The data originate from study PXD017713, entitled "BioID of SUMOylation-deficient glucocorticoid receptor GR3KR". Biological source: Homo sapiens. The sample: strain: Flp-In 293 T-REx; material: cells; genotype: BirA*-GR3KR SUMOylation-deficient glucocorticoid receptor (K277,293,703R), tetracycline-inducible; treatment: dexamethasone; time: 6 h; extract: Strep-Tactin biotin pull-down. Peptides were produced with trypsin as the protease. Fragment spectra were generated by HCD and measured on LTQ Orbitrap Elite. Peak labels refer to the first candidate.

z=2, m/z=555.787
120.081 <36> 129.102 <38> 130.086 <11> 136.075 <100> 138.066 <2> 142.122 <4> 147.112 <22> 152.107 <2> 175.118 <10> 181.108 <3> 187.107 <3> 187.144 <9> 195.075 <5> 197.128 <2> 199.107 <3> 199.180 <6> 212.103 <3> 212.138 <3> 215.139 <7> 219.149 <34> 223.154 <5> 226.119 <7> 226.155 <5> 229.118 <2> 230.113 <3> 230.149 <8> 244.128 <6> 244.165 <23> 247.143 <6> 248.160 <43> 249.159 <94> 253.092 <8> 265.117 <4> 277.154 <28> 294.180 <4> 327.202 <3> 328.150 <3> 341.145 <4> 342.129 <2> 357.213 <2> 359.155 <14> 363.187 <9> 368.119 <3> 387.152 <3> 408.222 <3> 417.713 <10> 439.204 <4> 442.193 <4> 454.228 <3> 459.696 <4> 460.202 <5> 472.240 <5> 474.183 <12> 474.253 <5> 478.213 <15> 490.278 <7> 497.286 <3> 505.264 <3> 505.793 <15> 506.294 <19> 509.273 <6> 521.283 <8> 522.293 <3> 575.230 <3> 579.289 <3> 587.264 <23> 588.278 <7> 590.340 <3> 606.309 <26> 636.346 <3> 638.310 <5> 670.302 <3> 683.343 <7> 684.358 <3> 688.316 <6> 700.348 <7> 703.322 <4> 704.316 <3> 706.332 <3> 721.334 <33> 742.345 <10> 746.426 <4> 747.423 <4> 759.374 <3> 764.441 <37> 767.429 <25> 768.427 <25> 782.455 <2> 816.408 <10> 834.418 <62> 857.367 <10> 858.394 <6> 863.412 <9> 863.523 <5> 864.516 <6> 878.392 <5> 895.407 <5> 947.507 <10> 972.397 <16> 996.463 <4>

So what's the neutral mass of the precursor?
Subtract 1.00728 from the m/z and multiply the result by 2: 1109.559 Da.

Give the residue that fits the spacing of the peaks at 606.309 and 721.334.
Delta = 115.025; match: aspartate (D) (residue mass 115.027).

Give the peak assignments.
147.112	y1 +K
248.160	y2 +T
363.187	y3 +D
478.213	y4 +D
606.309	y5 +K
721.334	y6 +D
834.418	y7 +L
417.713	y7^2+
947.507	y8 +L
474.253	y8^2+
277.154	b2 +YL
505.264	b4 +LD
863.412	b7 +KDD
129.102	y1-H2O
130.086	y1-NH3
230.149	y2-H2O
460.202	y4-H2O
703.322	y6-H2O
816.408	y7-H2O
249.159	a2
229.118	internal LD
244.128	internal DK
357.213	internal LDK
359.155	internal DKD
472.240	internal LDKD
474.183	internal DKDD
136.075	imm(Y)

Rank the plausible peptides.
YLLDKDDTK
Chance of being right: 0.99

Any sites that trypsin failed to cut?
missed=1; after K5.